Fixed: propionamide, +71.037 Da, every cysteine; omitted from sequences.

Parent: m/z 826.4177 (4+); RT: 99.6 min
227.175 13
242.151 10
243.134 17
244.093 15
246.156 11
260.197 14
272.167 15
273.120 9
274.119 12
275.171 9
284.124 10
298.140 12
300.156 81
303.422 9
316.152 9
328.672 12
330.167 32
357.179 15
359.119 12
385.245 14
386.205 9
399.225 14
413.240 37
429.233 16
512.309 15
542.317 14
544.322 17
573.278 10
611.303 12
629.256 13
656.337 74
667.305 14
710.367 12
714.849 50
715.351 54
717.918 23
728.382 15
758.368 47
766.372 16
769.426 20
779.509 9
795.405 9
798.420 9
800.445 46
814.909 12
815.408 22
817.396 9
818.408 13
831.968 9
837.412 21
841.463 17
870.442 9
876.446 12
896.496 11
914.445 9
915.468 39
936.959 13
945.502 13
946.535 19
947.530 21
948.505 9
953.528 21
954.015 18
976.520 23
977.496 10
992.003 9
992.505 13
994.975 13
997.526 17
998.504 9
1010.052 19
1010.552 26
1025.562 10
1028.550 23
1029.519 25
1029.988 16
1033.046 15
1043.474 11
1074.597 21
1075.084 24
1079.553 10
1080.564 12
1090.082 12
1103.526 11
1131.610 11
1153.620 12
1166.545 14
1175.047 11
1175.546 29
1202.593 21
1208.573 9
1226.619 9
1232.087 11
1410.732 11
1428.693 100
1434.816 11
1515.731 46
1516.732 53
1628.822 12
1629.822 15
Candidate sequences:
#1 ADIIVSELLGSFADNELSPECLDGAQHFLK [near certain, 99%]
Theoretical neutral mass: 3301.6177 Da
Precursor error: +7.3 ppm
Intensity explained: 51%
Backbone bonds with an ion: 15 of 29
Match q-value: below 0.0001
Species: Homo sapiens
Residues whose order the peaks leave open: A1-I3, S6-E7, G10-E16, P19-E20, G24-Q26, H27-F28, L29-K30
Peak assignments: 260.197 -> y2 | 544.322 -> y4 | 800.445 -> y7 | 915.468 -> y8 | 1028.550 -> y9 | 1202.593 -> y10 | 1428.693 -> y12 | 714.849 -> y12++ | 1515.731 -> y13 | 758.368 -> y13++ | 1628.822 -> y14 | 814.909 -> y14++ | 1175.047 -> y21++ | 300.156 -> b3 | 413.240 -> b4 | 512.309 -> b5 | 728.382 -> b7 | 841.463 -> b8 | 1010.552 -> y9-H2O | 1166.545 -> y21-NH3++ | 710.367 -> b7-H2O | 385.245 -> a4 | 244.093 -> int DGA | 298.140 -> int VSE-H2O | 316.152 -> int VSE | 330.167 -> int SEL | 357.179 -> int NEL | 359.119 -> int DNE | 429.233 -> int IVSE | 629.256 -> int PECLD | 715.351 -> y12++ M+1 | 815.408 -> y14++ M+1 | 1175.546 -> y21++ M+1 | 1516.732 -> y13 M+1 | 1629.822 -> y14 M+1

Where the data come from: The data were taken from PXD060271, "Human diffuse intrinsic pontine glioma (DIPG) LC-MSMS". Species sampled: Homo sapiens. Digestion of the proteins employed trypsin. Peptides were fragmented with HCD and the spectra were recorded on Q Exactive HF.